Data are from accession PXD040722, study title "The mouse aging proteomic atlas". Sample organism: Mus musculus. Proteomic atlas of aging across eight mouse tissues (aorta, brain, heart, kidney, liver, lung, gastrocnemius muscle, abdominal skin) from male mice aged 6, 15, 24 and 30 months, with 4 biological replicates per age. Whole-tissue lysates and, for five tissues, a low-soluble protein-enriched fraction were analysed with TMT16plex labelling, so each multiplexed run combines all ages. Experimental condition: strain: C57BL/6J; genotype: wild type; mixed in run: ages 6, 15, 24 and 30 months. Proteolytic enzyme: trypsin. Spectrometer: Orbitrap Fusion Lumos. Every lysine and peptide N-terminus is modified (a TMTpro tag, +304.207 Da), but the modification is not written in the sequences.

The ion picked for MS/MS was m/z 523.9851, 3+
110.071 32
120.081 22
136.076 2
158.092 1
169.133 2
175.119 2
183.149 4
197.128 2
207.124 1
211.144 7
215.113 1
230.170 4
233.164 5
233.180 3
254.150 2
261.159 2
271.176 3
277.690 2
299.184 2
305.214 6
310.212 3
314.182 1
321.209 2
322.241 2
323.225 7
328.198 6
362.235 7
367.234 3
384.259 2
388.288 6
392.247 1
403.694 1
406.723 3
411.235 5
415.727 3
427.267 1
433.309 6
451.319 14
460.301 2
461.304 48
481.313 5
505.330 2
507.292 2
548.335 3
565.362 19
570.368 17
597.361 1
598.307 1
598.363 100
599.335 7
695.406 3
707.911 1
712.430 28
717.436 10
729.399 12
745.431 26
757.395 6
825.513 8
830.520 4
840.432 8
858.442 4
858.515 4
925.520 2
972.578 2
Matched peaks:
451.319 y1
565.362 y2
712.430 y3
825.513 y4
972.578 y5
362.235 b1
461.304 b2
598.363 b3
745.431 b4
858.515 b5
548.335 y2-17
695.406 y3-17
433.309 a2
570.368 a3
717.436 a4
830.520 a5
233.164 int(FI-28)
261.159 int(FI)
110.071 imm. H
120.081 imm. F
305.214 tag ion
First choice: GVHFIFNK
Probability: 0.99
Modifications: only the fixed ones | Intensity explained: 72% | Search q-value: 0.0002 | Protein match: NADPH oxidase 2 (Cybb, Q61093) | Location: 560-567 | Organism: Mus musculus | Observed mass: 1568.933 Da